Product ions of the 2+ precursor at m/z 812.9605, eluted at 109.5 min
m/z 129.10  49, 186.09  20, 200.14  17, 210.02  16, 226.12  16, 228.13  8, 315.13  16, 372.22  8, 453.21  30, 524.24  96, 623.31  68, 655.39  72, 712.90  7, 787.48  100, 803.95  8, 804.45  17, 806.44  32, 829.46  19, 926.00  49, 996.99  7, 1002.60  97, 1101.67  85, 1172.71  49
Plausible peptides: {"SLDHAVSKPLVFVGR": "fairly high"}
Modified residues: none | Chemical formula: C74H121N21O20 | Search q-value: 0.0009 | Source protein: ATP-binding protein (PP_3988, Q88FU4) | Measured neutral mass: 1623.906 Da
Fragment ions:
m/z 129.10  49 (?), 186.09  20 (?), 200.14  17 (?), 210.02  16 (?), 226.12  16 (?), 228.13  8 (?), 315.13  16 (?), 372.22  8 (?), 453.21  30 (b(4)), 524.24  96 (b(5)), 623.31  68 (b(6)), 655.39  72 (y(12)²⁺), 712.90  7 (y(13)²⁺), 787.48  100 (y(7)), 803.95  8 (parent-H2O²⁺), 804.45  17 (?), 806.44  32 (?), 829.46  19 (?), 926.00  49 (?), 996.99  7 (?), 1002.60  97 (y(9)), 1101.67  85 (y(10)), 1172.71  49 (y(11))

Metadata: The biological material was derived from Pseudomonas putida KT2440. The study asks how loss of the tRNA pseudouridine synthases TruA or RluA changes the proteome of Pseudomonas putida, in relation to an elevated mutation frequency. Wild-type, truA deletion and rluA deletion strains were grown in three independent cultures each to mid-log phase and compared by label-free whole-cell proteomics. Sample conditions: strain: PaW85 (KT2440 isogenic); material: whole cells; genotype: rluA deletion; medium: M9 glucose + casamino acids; time: mid-log phase. Digestion of the proteins employed trypsin. The experiment used LTQ Orbitrap XL as its mass spectrometer.